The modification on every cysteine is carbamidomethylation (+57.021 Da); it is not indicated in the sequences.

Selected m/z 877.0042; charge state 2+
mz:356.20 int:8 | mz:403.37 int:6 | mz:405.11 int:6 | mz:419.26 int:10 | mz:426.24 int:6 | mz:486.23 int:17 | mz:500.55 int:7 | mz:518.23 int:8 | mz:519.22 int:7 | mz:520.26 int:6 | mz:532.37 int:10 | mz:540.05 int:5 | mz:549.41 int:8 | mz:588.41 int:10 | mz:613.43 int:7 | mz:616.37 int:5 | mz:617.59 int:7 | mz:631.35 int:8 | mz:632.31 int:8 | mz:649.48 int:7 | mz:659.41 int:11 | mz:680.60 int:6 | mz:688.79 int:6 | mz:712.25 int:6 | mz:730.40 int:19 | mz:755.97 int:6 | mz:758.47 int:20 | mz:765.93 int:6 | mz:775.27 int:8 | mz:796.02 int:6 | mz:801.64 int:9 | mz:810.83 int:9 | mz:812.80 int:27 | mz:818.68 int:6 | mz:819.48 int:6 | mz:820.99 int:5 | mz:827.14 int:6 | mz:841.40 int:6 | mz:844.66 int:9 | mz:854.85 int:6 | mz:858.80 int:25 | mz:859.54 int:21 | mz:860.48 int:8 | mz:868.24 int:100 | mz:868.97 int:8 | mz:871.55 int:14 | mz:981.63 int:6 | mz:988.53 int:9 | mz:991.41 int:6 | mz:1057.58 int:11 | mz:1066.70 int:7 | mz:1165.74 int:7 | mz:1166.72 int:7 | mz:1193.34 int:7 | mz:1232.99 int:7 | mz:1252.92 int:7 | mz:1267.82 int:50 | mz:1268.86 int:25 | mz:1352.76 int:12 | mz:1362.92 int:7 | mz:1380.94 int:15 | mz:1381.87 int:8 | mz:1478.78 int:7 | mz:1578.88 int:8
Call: ELSRPLSVLVASQPTR, probability 99%
Modifications: none
Molecular formula: C76H133N23O24
Explained intensity: 50%
Source protein: ABC transporter ATP-binding protein (H641_08692, U1GAL2)
Protein positions: 432-447
Precursor neutral mass: 1751.994 Da
Peak annotations: 356.20 (y3-NH3) | 486.23 (b4) | 588.41 (y5) | 659.41 (y6) | 755.97 (y14^2) | 758.47 (y7) | 812.80 (y15^2) | 868.24 (p-H2O^2) | 871.55 (y8) | 1057.58 (y10) | 1066.70 (a10) | 1165.74 (b11) | 1252.92 (b12) | 1267.82 (y12) | 1268.86 (y12 M+1) | 1362.92 (b13-H2O) | 1380.94 (b13) | 1381.87 (b13 M+1) | 1578.88 (b15)

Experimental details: Sample origin: Cutibacterium granulosum DSM 20700. The peptides come from proteins digested with trypsin. Instrument: Orbitrap Fusion Lumos; fragmentation: CID. Expect fragment mass errors of up to 0.5 m/z.